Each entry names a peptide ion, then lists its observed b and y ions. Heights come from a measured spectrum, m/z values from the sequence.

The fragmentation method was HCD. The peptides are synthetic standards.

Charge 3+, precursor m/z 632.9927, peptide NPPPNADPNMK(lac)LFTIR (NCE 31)
175.119 56 y1
212.103 33 b2
268.663 2 y4(2+)
288.203 10 y2
309.156 9 b3
389.251 31 y3
406.208 1 b4
425.263 5 y6(2+)
490.784 6 y7(2+)
520.251 10 b5
536.319 75 y4
596.331 8 y9(2+)
649.403 100 y5
706.315 30 b7
746.385 6 y12(2+)
794.911 1 y13(2+)
805.388 2 b14(2+)
843.438 6 y14(2+)
849.519 23 y6
917.411 13 b9
980.560 9 y7
1048.452 24 b10
1094.603 4 y8
1191.655 7 y9
1248.568 3 b11
1306.682 1 y10

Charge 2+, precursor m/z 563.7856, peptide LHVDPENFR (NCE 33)
175.119 5 y1
251.150 51 b2
322.187 2 y2
331.666 1 y5(2+)
350.219 11 b3
436.230 5 y3
465.246 5 b4
507.244 22 y8(2+)
565.273 1 y4
662.326 100 y5
691.341 1 b6
777.353 24 y6
805.384 1 b7
876.421 32 y7
1013.480 1 y8

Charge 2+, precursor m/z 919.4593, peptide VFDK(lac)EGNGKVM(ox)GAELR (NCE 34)
175.119 65 y1
247.144 9 b2
288.203 99 y2
362.171 11 b3
417.246 44 y3
488.283 17 y4
545.304 100 y5
562.287 6 b4
691.330 6 b5
692.340 2 y6
748.351 2 b6
919.416 25 b8
919.503 24 y8
1047.510 43 b9
1550.716 2 b14

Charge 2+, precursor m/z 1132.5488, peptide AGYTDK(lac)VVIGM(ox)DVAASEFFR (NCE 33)
175.119 87 y1
292.129 22 b3
322.187 25 y2
393.177 16 b4
469.256 39 y3
508.204 23 b5
685.330 50 y5
708.320 53 b6
756.367 42 y6
790.387 29 b15(2+)
807.388 58 b7
827.405 62 y7
906.457 31 b8
926.473 100 y8
1019.541 15 b9
1041.500 26 y9
1245.557 100 y11
1358.641 62 y12
1457.709 57 y13
1556.778 18 y14

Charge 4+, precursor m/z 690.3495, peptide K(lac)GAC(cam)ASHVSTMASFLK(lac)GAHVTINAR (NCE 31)
175.119 23 y1
246.156 8 y2
258.145 26 b2
329.182 33 b3
337.203 1 y6(2+)
360.199 12 y3
392.674 2 b7(2+)
405.733 12 y7(2+)
417.910 2 y11(3+)
441.251 6 y8(2+)
466.933 3 y12(3+)
469.762 8 y9(2+)
473.283 5 y4
563.303 4 y15(3+)
569.820 16 y10(2+)
574.331 54 y5
626.362 18 y11(2+)
650.313 16 b18(3+)
673.399 27 y6
699.896 7 y12(2+)
743.412 22 y13(2+)
757.395 11 y21(3+)
778.931 27 y14(2+)
784.341 1 b7
810.458 17 y7
810.879 3 b15(2+)
834.418 1 y23(3+)
838.414 5 b23(3+)
844.451 21 y15(2+)
853.425 4 y24(3+)
881.495 12 y8
894.975 15 y16(2+)
938.517 100 y9
988.025 4 y18(2+)
1043.496 1 b19(2+)
1056.555 4 y19(2+)
1071.489 3 b10
1093.030 2 b20(2+)
1100.071 1 y20(2+)
1138.633 34 y10
1200.096 1 b22(2+)
1251.717 17 y11
1273.566 1 b12
1398.785 2 y12
1485.817 1 y13
1556.854 2 y14

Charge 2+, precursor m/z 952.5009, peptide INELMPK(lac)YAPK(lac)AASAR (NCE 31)
175.119 20 y1
228.134 24 b2
246.156 3 y2
333.188 3 y3
357.177 83 b3
404.225 1 y4
470.261 20 b4
475.262 4 y5
531.270 1 b8(2+)
601.301 5 b5
603.828 1 y10(2+)
652.354 18 y11(2+)
675.378 1 y6
717.874 3 y12(2+)
772.431 20 y7
843.468 18 y8
865.445 1 b15(2+)
898.470 1 b7
1006.532 15 y9
1206.648 1 y10
1229.623 1 b10
1303.700 100 y11
1434.741 14 y12
1676.868 1 y14

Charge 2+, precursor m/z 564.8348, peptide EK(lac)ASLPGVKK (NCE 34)
147.113 25 y1
275.208 22 y2
330.166 16 b2
400.255 8 y8(2+)
401.203 4 b3
431.298 10 y4
488.235 16 b4
528.350 100 y5
641.434 17 y6
728.466 45 y7
799.504 88 y8